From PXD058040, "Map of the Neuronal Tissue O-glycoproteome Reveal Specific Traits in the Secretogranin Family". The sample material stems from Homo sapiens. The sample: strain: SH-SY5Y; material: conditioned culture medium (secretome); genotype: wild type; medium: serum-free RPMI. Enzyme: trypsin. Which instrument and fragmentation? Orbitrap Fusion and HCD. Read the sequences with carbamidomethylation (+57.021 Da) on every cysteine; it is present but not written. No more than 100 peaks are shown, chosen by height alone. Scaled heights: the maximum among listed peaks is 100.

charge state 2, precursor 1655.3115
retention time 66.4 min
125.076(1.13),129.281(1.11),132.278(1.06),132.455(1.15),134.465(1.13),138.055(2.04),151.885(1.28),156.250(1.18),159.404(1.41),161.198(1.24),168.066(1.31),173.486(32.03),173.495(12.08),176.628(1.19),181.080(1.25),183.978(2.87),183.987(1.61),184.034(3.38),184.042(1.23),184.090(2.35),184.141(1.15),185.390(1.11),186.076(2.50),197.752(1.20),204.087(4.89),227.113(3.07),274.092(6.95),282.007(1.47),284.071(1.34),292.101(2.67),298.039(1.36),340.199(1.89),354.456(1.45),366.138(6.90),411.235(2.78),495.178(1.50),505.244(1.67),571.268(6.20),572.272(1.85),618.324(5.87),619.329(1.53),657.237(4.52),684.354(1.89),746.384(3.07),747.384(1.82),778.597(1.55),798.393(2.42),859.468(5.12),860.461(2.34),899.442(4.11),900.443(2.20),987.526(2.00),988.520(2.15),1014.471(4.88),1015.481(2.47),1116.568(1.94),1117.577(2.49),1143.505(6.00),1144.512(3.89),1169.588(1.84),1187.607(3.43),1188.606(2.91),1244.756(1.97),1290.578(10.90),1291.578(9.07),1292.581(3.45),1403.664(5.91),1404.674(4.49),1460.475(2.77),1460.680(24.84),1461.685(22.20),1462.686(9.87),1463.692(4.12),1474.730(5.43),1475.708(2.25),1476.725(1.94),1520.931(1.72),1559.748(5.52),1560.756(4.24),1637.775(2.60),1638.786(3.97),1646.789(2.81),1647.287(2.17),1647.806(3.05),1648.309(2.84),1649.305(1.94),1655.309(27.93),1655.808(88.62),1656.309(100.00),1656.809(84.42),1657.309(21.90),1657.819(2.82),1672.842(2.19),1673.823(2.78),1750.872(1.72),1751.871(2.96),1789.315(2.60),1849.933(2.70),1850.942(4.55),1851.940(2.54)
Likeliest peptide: FQSAAIGALQEASEAYLVGLFEDTNLCAIHA (secure, 99%)
PTMs: only the fixed ones | Monoisotopic mass: 3308.6023 Da | Precursor error: +1.8 ppm | Explained intensity: 76% | Cleavages seen: 22 of 30 | Protein's organism: Homo sapiens | Neutral mass: 3308.608 Da | Peptide ends: one end was not made by the enzyme | Residues whose order the peaks leave open: F1-A5, G7-A8, S13-E14, G19-L20, H30-A31
Explained peaks:
1656.309 → prec++ M+2
1655.808 → prec++ M+1
1656.809 → prec++ M+3
1655.309 → prec++
1460.680 → y13
1461.685 → y13 M+1
1290.578 → y11
1462.686 → y13 M+2
1291.578 → y11 M+1
571.268 → y5
1143.505 → y10
1403.664 → b14
618.324 → b6
1559.748 → y14
1474.730 → b15
859.468 → b9
1014.471 → y9
1850.942 → b18 M+1
1404.674 → b14 M+1
1560.756 → y14 M+1
1463.692 → y13 M+3
899.442 → y8
1638.786 → b16 M+1
1144.512 → y10 M+1
1292.581 → y11 M+2
1187.607 → b12
746.384 → b8
227.113 → y2
1751.871 → b17 M+1
1188.606 → b12 M+1
1646.789 → prec-NH3++
411.235 → y4
1849.933 → b18
1637.775 → b16
1851.940 → b18 M+2
1117.577 → b11 M+1
1015.481 → y9 M+1
798.393 → y7
900.443 → y8 M+1
1672.842 → y15
1647.287 → prec-NH3++ M+1
987.526 → b10
1116.568 → b11
684.354 → y6
340.199 → y3
572.272 → y5 M+1
1169.588 → b12-H2O
747.384 → b8 M+1
1750.872 → b17
505.244 → b5
619.329 → b6 M+1